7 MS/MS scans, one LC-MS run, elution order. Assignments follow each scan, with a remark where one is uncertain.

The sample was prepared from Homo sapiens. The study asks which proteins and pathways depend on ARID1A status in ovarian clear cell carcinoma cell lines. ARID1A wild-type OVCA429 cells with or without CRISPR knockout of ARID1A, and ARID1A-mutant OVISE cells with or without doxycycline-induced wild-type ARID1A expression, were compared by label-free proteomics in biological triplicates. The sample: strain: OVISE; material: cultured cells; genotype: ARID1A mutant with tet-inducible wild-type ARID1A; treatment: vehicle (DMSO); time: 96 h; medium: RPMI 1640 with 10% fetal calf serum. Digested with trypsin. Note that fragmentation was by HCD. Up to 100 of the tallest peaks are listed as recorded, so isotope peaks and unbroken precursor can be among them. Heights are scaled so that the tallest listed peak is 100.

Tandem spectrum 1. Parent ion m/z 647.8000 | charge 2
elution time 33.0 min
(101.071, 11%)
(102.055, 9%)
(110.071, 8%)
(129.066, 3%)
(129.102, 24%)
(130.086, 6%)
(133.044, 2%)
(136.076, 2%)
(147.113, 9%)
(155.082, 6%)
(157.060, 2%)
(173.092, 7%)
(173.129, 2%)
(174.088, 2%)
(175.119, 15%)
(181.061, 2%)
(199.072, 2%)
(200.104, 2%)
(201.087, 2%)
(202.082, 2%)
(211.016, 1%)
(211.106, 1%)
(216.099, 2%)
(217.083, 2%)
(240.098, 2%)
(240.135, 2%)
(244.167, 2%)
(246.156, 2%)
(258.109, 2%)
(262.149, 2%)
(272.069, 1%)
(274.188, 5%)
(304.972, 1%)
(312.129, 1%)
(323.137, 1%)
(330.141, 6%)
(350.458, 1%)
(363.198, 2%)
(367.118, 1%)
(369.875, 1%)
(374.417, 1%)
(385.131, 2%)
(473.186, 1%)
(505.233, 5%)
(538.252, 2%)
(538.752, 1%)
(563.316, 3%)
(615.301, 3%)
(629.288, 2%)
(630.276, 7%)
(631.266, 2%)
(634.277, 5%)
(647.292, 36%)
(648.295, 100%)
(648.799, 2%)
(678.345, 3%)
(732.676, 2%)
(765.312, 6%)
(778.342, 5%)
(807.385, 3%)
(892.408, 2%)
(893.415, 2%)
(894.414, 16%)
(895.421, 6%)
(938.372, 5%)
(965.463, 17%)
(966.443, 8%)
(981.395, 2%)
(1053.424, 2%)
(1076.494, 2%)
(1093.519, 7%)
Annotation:
175.12,y1+
262.15,y2+
363.20,y3+
563.32,y5+
678.35,y6+
807.39,y7+
894.41,y8+
965.46,y9+
1093.52,y10+
202.08,b2+
330.14,b3+
1076.49,y10-NH3+
538.25,y10-H2O++
312.13,b3-H2O+
174.09,a2+
101.07,imm(Q)
102.06,imm(E)
538.75,y10-H2O++ M+1
895.42,y8+ M+1
Best hit: NSQASEDTVTSR
Certainty: very high
Could also be: none
Molecular formula: C49H83N17O24 | Species: Homo sapiens

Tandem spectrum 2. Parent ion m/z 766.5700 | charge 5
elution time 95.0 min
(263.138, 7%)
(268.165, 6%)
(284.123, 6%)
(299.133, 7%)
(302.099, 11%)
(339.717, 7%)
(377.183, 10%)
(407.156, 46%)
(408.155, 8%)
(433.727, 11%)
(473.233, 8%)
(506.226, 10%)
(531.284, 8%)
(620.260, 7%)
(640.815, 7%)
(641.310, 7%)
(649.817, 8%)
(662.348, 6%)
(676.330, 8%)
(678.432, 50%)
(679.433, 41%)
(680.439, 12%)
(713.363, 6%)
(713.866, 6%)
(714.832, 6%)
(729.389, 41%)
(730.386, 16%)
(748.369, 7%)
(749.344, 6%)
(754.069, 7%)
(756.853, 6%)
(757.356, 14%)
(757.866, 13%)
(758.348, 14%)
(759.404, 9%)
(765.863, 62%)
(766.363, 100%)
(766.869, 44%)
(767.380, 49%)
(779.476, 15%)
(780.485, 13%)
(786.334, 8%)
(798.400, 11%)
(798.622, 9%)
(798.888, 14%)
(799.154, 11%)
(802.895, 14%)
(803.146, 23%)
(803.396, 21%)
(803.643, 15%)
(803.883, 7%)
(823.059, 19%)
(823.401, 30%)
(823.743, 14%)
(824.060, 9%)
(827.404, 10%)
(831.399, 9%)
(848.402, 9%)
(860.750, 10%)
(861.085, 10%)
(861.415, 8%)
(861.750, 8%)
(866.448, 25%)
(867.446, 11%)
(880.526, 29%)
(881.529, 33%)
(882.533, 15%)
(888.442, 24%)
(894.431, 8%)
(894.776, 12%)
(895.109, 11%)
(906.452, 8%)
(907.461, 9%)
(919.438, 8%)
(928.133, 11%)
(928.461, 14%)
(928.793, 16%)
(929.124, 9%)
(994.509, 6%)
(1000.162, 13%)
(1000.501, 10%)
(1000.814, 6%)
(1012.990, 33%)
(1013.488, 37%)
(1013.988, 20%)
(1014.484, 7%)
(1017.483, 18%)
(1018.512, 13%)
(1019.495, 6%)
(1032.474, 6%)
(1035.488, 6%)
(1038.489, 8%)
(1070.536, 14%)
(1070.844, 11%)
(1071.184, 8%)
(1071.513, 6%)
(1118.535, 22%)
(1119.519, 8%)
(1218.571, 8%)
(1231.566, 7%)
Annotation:
729.39,y6+
866.45,y7+
433.73,y7++
662.35,y11++
1012.99,y17++
823.06,y21+++
860.75,y22+++
894.43,y23+++
928.13,y24+++
407.16,b3+
506.23,b4+
620.26,b5+
1218.57,b32+++
766.36,p^5
299.13,PNS internal
408.16,b3+ M+1
730.39,y6+ M+1
861.09,y22+++ M+1
861.42,y22+++ M+2
861.75,y22+++ M+3
867.45,y7+ M+1
928.46,y24+++ M+1
928.79,y24+++ M+2
929.12,y24+++ M+3
1013.49,y17++ M+1
1013.99,y17++ M+2
1014.48,y17++ M+3
Best hit: DQYVNPNSQTTLGQEKPSEQEMSEIKHPETINR isolated at M+1
Certainty: moderate
Could also be: DQYVNPNSQTTLGQ[Deamidated]EKPSEQEMSEIKHPETINR (very low)

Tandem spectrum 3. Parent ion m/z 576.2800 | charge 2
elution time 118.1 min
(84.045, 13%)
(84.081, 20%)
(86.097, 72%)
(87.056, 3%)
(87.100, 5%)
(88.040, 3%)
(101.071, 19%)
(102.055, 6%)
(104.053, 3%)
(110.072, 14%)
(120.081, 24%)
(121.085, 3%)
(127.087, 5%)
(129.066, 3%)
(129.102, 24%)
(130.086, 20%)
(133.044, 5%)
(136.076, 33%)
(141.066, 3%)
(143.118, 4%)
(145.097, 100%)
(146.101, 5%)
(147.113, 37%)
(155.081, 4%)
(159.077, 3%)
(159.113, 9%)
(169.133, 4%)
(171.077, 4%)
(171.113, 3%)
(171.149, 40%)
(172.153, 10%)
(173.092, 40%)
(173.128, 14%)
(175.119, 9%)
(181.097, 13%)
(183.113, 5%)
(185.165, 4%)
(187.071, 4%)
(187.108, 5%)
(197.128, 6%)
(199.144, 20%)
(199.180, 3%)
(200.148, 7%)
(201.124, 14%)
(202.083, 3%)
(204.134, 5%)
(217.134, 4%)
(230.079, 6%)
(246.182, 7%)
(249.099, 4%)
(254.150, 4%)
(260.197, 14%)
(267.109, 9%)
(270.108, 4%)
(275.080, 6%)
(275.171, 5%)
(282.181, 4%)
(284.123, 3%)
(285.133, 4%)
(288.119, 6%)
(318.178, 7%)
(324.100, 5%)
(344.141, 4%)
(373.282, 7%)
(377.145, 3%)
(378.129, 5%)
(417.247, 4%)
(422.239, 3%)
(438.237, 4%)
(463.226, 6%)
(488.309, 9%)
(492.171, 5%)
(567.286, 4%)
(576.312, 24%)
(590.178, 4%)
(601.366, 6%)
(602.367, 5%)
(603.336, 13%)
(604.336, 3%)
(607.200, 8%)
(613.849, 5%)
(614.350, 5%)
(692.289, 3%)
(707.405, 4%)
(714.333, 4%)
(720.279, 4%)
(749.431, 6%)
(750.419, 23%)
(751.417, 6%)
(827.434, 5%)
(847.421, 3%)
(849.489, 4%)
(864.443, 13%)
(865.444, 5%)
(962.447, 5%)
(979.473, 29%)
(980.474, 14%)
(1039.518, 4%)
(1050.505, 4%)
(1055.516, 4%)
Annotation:
147.11,y1+
260.20,y2+
373.28,y3+
488.31,y4+
603.34,y5+
864.44,y7+
979.47,y8+
1050.51,y9+
173.09,b2+
288.12,b3+
129.10,y1-H2O+
130.09,y1-NH3+
847.42,y7-NH3+
962.45,y8-NH3+
155.08,b2-H2O+
270.11,b3-H2O+
145.10,a2+
159.08,AD-CO internal
187.07,AD internal
202.08,DN-CO internal
230.08,DN internal
377.15,DNF internal
378.13,FN[Deamidated]D internal
492.17,DNFN[Deamidated] internal
84.08,imm(K-NH3)
86.10,imm(L/I)
87.06,imm(N)
88.04,imm(D)
120.08,imm(F)
87.10,imm(L/I) M+1
121.09,imm(F) M+1
146.10,a2+ M+1
604.34,y5+ M+1
865.44,y7+ M+1
980.47,y8+ M+1
Best hit: TADNFN[Deamidated]DILK
Certainty: high
Could also be: none
Molecular formula: C50H78N12O19 | Species: Homo sapiens

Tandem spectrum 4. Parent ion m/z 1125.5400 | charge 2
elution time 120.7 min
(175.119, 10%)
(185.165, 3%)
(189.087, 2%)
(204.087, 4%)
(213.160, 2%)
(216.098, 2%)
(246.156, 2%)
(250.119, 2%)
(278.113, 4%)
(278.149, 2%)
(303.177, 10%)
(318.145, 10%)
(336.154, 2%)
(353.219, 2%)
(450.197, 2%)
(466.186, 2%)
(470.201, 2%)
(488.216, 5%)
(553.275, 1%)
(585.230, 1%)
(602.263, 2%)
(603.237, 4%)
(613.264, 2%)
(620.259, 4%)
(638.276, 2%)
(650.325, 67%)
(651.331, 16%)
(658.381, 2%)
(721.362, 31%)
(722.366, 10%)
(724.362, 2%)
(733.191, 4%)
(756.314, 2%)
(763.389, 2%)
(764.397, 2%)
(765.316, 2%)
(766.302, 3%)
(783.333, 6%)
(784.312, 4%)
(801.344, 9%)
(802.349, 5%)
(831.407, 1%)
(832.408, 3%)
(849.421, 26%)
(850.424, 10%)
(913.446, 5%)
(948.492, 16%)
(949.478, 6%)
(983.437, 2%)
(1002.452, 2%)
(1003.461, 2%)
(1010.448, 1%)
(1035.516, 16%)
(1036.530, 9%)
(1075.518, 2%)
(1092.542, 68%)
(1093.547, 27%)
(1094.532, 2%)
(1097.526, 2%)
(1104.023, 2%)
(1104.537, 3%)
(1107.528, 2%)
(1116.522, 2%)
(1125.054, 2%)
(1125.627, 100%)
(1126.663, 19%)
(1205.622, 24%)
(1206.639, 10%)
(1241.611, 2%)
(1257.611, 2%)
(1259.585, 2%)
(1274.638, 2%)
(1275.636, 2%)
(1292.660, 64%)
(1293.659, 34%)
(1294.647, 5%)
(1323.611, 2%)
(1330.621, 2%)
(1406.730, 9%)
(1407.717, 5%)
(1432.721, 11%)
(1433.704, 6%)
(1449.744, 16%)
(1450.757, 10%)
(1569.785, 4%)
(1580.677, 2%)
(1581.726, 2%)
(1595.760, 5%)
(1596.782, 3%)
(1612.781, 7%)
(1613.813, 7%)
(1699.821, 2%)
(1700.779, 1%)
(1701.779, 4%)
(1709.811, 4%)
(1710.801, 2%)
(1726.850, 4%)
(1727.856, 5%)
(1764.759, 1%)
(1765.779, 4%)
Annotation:
175.12,y1+
246.16,y2+
303.18,y3+
553.28,y5+
650.33,y6+
721.36,y7+
849.42,y8+
948.49,y9+
1035.52,y10+
1092.54,y11+
1205.62,y12+
1292.66,y13+
1449.74,y14+
1726.85,y16+
189.09,b2+
336.15,b3+
638.28,b6+
801.34,b7+
831.41,y8-H2O+
1075.52,y11-NH3+
1274.64,y13-H2O+
1432.72,y14-NH3+
1709.81,y16-NH3+
318.15,b3-H2O+
783.33,b7-H2O+
784.31,b7-NH3+
216.10,TN internal
250.12,NY-CO internal
278.11,NY internal
450.20,FSTN internal
651.33,y6+ M+1
722.37,y7+ M+1
802.35,b7+ M+1
850.42,y8+ M+1
1093.55,y11+ M+1
1275.64,y13-H2O+ M+1
1293.66,y13+ M+1
1450.76,y14+ M+1
1710.80,y16-NH3+ M+1
1727.86,y16+ M+1
Best hit: STFSTNYR[Deamidated]SLGSVQAPSYGAR
Certainty: very high
Could also be: none
Molecular formula: C97H148N28O34 | Species: Homo sapiens

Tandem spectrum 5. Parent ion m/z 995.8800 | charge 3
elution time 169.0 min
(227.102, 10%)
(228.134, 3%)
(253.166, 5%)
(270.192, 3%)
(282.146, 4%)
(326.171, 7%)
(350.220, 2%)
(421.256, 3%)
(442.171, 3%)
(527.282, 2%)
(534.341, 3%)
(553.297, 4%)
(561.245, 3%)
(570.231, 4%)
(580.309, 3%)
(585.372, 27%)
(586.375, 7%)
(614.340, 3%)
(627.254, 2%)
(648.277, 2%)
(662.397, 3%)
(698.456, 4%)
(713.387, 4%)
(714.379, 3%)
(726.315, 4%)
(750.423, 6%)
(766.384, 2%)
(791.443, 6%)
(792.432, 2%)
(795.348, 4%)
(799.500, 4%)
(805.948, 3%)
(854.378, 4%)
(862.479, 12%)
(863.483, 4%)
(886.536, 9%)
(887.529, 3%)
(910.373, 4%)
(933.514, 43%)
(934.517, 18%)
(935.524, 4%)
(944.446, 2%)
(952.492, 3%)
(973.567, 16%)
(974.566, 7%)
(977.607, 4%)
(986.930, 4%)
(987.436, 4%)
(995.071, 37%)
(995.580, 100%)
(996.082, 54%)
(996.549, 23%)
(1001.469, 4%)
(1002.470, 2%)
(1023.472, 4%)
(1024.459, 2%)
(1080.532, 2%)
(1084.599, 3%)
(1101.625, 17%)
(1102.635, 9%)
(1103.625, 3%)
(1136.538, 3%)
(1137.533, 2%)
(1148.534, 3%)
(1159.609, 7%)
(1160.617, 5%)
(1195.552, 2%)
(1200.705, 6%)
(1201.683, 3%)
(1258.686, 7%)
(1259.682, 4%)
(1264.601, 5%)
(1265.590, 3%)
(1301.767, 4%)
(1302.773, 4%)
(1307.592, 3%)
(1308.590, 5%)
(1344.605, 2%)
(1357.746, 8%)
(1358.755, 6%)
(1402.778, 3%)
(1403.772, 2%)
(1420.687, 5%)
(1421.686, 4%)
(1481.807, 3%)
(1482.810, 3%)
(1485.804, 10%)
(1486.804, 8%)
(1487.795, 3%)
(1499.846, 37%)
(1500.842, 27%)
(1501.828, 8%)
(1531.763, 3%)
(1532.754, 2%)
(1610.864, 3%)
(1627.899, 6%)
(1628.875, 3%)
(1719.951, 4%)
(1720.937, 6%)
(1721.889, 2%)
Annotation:
585.37,y5+
698.46,y6+
799.50,y7+
886.54,y8+
973.57,y9+
1101.63,y10+
1200.71,y11+
1402.78,y13+
1499.85,y14+
750.42,y14++
1627.90,y15+
350.22,b3+
421.26,b4+
534.34,b5+
662.40,b6+
791.44,b7+
862.48,b8+
933.51,b9+
1159.61,b11+
580.31,b11++
1258.69,b12+
1357.75,b13+
1485.80,b14+
270.19,y2-H2O+
1084.60,y10-NH3+
1482.81,y14-NH3+
1610.86,y15-NH3+
805.95,y15-NH3++
227.10,PE internal
228.13,VQ internal
326.17,PEV internal
527.28,PTTVQ internal
553.30,PEVVQ internal
586.38,y5+ M+1
863.48,b8+ M+1
934.52,b9+ M+1
935.52,b9+ M+2
974.57,y9+ M+1
1102.64,y10+ M+1
1160.62,b11+ M+1
1259.68,b12+ M+1
1358.76,b13+ M+1
1403.77,y13+ M+1
1486.80,b14+ M+1
1487.80,b14+ M+2
1500.84,y14+ M+1
Best hit: VLHALQEAAPEVVQPTTVQSSTIPSLLR isolated at M+1
Certainty: high
Could also be: none
Molecular formula: C132H222N36O42 | Species: Homo sapiens

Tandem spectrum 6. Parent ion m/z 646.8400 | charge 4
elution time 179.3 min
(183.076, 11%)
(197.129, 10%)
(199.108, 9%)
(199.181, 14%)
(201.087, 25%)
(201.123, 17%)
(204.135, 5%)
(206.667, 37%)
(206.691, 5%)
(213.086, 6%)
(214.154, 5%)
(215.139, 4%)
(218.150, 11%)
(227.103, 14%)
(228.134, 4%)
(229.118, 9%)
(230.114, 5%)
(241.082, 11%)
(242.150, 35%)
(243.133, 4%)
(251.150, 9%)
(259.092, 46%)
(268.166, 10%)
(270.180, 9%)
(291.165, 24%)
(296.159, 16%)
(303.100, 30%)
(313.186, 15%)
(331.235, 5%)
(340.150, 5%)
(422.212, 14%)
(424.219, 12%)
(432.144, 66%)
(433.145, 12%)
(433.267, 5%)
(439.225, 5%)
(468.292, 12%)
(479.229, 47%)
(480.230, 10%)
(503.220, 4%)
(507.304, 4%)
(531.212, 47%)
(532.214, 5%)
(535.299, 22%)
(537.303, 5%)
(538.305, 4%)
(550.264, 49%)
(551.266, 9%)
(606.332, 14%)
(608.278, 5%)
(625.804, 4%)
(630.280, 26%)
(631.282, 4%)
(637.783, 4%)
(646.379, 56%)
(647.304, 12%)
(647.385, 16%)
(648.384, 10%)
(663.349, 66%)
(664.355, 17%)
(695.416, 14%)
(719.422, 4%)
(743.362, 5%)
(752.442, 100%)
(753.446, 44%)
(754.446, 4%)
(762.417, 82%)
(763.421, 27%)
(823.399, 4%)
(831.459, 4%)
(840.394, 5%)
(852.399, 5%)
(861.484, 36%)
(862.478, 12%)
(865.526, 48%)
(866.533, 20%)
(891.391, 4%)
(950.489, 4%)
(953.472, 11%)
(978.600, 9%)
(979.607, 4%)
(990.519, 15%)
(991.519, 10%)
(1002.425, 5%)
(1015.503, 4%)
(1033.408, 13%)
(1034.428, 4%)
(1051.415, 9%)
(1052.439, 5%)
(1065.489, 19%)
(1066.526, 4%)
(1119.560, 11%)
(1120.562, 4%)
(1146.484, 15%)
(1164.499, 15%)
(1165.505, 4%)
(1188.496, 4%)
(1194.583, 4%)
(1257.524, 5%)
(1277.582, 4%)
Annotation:
218.15,y2+
331.24,y3+
468.29,y4+
695.42,y6+
752.44,y7+
865.53,y8+
433.27,y8++
978.60,y9+
1015.50,y18++
201.09,b2+
201.12,y2-NH3+
183.08,b2-H2O+
296.16,b3-H2O+
424.22,b4-H2O+
537.30,b5-H2O+
313.19,ALQ internal
422.21,GNLH internal
753.45,y7+ M+1
754.45,y7+ M+2
866.53,y8+ M+1
979.61,y9+ M+1
Best hit: EALQIN[Deamidated]QDHPDAWSLIGNLHLAK
Certainty: low
Could also be: EALQINQ[Deamidated]DHPDAWSLIGNLHLAK (very low); EALQINQDHPDAWSLIGNLHLAK isolated at M+1 (very low)
Species: Homo sapiens

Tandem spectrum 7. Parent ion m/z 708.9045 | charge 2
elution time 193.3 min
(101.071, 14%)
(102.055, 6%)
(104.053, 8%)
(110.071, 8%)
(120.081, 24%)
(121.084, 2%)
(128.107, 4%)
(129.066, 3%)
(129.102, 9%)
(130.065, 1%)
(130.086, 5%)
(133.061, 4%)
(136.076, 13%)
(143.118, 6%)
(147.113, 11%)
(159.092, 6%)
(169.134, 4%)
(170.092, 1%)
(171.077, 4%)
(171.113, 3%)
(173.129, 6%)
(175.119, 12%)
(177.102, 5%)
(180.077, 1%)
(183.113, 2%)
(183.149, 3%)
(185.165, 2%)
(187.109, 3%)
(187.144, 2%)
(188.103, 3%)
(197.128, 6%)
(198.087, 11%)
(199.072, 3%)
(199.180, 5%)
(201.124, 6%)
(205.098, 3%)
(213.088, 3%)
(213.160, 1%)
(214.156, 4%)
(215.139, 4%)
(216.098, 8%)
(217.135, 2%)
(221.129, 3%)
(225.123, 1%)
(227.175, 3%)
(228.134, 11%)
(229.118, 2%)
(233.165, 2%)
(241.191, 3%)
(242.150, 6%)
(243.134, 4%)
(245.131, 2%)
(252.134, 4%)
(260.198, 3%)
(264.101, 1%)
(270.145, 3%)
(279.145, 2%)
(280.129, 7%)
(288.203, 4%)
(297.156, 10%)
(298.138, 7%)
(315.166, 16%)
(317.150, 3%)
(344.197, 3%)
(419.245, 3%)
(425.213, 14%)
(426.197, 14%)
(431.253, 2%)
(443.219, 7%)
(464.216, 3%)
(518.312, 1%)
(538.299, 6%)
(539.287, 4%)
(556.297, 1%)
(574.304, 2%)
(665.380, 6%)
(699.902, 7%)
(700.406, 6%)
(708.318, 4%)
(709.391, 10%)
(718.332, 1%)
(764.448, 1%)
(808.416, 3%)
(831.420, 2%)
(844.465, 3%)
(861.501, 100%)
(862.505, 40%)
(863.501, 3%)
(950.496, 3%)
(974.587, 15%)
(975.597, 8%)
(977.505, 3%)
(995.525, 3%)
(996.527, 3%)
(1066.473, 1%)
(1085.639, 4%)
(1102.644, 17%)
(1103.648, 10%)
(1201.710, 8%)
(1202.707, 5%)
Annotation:
175.12,y1+
288.20,y2+
419.25,y3+
518.31,y4+
665.38,y5+
764.45,y6+
861.50,y7+
431.25,y7++
974.59,y8+
1102.64,y9+
1201.71,y10+
216.10,b2+
315.17,b3+
198.09,b2-H2O+
199.07,b2-NH3+
297.16,b3-H2O+
298.14,b3-NH3+
425.21,b4-H2O+
426.20,b4-NH3+
538.30,b5-H2O+
539.29,b5-NH3+
101.07,a1+
188.10,a2+
699.90,p-H2O++
169.13,PV-CO internal
187.11,SV internal
197.13,PV internal
214.16,QI-CO internal
217.14,MI-CO internal
228.13,VQ internal
242.15,QI internal
245.13,MI internal
344.20,PVF internal
574.30,PVFVM internal
104.05,imm(M)
120.08,imm(F)
121.08,imm(F) M+1
700.41,p-H2O++ M+1
862.51,y7+ M+1
863.50,y7+ M+2
975.60,y8+ M+1
1103.65,y9+ M+1
1202.71,y10+ M+1
Best hit: QSVQIPVFVMIR
Certainty: very high
Could also be: none
Molecular formula: C65H109N17O16S | Species: Homo sapiens